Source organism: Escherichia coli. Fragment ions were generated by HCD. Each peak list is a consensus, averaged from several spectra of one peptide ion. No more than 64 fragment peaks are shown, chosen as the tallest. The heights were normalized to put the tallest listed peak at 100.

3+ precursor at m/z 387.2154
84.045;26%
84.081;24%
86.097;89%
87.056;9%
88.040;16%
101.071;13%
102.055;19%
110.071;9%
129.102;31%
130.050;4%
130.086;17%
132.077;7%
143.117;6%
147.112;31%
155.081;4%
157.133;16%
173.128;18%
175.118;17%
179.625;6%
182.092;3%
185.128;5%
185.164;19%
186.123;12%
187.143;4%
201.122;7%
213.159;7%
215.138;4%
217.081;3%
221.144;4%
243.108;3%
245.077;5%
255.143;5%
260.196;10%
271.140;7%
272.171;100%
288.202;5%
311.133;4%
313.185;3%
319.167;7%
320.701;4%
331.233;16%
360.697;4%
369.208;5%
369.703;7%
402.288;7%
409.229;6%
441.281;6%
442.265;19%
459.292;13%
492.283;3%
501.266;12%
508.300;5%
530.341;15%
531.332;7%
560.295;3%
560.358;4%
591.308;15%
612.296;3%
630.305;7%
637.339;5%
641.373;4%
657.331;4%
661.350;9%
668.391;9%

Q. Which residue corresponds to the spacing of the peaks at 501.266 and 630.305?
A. The spacing comes out at 129.039. That corresponds to glutamate (E), residue mass 129.043.

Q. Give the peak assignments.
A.
84.045 → immonium E-H2O
84.081 → immonium K-NH3
86.097 → immonium L/I
88.040 → immonium D
101.071 → immonium Q
102.055 → immonium E
129.102 → y1-H2O
130.086 → y1-NH3
147.112 → y1
186.123 → b2
255.143 → b3-H2O
260.196 → y2
271.140 → internal AQA
313.185 → internal QAI
331.233 → y3
369.208 → b4-NH3
441.281 → y4-H2O
442.265 → y4-NH3
459.292 → y4
501.266 → b5
612.296 → b6-H2O
630.305 → b6

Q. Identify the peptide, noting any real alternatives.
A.
* GKSLDEAQAIK: 99%

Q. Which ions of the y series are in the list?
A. y1, y2, y3 and y4.

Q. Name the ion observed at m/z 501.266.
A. mz=501.266; ion=b5; description=the first 5 residues (GKSLD), charge 1+

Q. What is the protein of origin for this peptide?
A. Iron-sulfur cluster assembly scaffold protein IscU (iscU, P0ACD4), residues 79 to 89.

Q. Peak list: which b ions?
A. b2, b5 and b6.